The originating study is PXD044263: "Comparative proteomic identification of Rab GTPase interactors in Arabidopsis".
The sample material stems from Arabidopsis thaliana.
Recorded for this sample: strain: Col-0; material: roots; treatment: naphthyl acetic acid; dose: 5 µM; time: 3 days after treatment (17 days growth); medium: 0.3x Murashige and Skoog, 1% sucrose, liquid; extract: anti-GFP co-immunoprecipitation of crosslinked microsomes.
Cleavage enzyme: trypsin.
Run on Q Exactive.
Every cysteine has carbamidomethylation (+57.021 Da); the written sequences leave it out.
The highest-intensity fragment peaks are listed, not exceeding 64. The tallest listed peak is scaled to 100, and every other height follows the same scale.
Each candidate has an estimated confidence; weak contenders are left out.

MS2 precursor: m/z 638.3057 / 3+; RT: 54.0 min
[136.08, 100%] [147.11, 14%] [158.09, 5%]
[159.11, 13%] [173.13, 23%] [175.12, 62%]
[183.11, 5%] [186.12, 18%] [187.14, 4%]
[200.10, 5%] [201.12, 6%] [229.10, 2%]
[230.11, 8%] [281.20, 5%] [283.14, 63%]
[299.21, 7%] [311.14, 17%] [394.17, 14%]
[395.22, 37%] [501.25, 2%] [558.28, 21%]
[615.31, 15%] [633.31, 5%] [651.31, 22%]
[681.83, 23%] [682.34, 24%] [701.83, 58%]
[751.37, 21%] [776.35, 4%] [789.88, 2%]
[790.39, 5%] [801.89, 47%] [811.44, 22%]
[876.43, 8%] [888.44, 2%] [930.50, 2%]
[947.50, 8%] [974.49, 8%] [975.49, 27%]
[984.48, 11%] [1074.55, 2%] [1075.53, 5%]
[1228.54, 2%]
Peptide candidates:
1. YFTVTGENPDERTLDR [99%]
Chemical formula: C82H125N23O30
Calculated mass: 1911.8963 Da
Backbone bonds with an ion: 8 of 15
Protein match: Syntaxin-121 (SYP121, Q9ZSD4)
Position in protein: 172-187
Species: Arabidopsis thaliana
Neutral mass: 1911.895 Da
Order not shown by the fragments: Y1-F2, G6-E7, P9-D10, E11-D15
Fragment matches: 136.08 (immonium Y), 283.14 (a2), 175.12 (y1), 701.83 (y12(2+)), 801.89 (y14(2+)), 395.22 (y6(2+)), 173.13 (internal TV-CO), 651.31 (y11(2+)), 558.28 (y9(2+)), 751.37 (y13(2+)), 311.14 (b2), 394.17 (b3-H2O), 984.48 (y8-NH3), 201.12 (internal TV), 183.11 (internal TV-H2O), 158.09 (y1-NH3), 501.25 (y8(2+))